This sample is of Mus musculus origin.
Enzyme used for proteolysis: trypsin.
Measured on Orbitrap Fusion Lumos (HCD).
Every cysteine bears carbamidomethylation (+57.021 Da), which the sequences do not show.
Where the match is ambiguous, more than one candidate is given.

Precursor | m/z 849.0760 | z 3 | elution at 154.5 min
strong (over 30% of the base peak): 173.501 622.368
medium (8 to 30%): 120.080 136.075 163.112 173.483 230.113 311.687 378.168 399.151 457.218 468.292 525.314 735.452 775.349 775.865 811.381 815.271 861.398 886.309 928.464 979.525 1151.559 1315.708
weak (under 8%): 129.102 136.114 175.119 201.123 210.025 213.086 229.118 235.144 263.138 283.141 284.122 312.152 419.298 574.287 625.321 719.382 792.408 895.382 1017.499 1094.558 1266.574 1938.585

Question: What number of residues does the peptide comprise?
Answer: 24 residues.

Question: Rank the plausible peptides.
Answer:
#1 YVDLTVSFAPDADGDEDLPGPPVR: near certain

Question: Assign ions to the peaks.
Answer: 120.080 [imm F]; 136.075 [imm Y]; 175.119 [y1]; 201.123 [int. TV]; 213.086 [int. PD]; 229.118 [int. DL]; 235.144 [a2]; 263.138 [b2]; 284.122 [int. APD]; 311.687 [y6++]; 378.168 [b3]; 399.151 [int. PDAD]; 468.292 [y4]; 525.314 [y5]; 574.287 [b5-H2O]; 622.368 [y6]; 735.452 [y7]; 775.349 [y15++]; 979.525 [y9]; 1094.558 [y10]; 1151.559 [y11]; 1266.574 [y12]

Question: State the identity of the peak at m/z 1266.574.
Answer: Peak m/z 1266.574 -> y12: the last 12 residues (DGDEDLPGPPVR), charge 1+.

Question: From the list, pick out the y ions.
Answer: y1, y4, y5, y6, y7, y9, y10, y11, y12 and y15.